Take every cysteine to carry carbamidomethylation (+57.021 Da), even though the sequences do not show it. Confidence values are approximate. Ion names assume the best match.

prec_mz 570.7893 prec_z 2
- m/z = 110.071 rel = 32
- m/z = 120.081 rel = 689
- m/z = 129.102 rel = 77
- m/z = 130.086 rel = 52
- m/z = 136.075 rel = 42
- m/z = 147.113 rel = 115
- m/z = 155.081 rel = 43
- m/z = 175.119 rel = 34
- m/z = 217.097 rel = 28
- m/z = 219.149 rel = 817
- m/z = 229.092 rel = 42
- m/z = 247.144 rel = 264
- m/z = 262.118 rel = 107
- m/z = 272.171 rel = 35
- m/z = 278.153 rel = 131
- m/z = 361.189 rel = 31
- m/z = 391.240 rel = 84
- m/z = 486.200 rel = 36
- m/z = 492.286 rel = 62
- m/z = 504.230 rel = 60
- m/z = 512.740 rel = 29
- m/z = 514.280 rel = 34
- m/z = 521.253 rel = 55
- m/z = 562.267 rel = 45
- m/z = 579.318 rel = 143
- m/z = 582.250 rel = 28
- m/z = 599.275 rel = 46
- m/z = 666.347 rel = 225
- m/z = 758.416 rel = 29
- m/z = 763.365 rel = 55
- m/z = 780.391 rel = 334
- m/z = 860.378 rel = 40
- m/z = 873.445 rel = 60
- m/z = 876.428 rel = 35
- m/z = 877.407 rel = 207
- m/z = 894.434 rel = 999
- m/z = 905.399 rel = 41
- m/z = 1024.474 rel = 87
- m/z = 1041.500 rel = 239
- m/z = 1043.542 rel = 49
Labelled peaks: 147.113 y1, 278.153 y2, 391.240 y3, 492.286 y4, 579.318 y5, 666.347 y6, 780.391 y7, 894.434 y8, 1041.500 y9, 521.253 y9^2, 247.144 b2, 361.189 b3, 562.267 b5, 129.102 y1-18, 130.086 y1-17, 763.365 y7-17, 876.428 y8-18, 877.407 y8-17, 1024.474 y9-17, 512.740 y9-17^2, 219.149 a2, 229.092 internal NN, 262.118 internal FN, 120.081 immonium F
Sequences that fit:
1) VFNNSSTLMK, 99%
Formula: C49H81N13O16S | Calculated mass: 1139.5645 Da | Mass error: -0.4 ppm | Intensity explained: 89% | Bonds covered: 9 of 9 | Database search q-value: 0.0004 | Measured neutral mass: 1139.564 Da | Order not fixed by the main ion series: none

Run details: The sample: run type: standard; material: synthetic tryptic peptide pool. The spectra come from Orbitrap Fusion ETD, and fragmentation was by HCD. These are synthetic peptides, not a digest.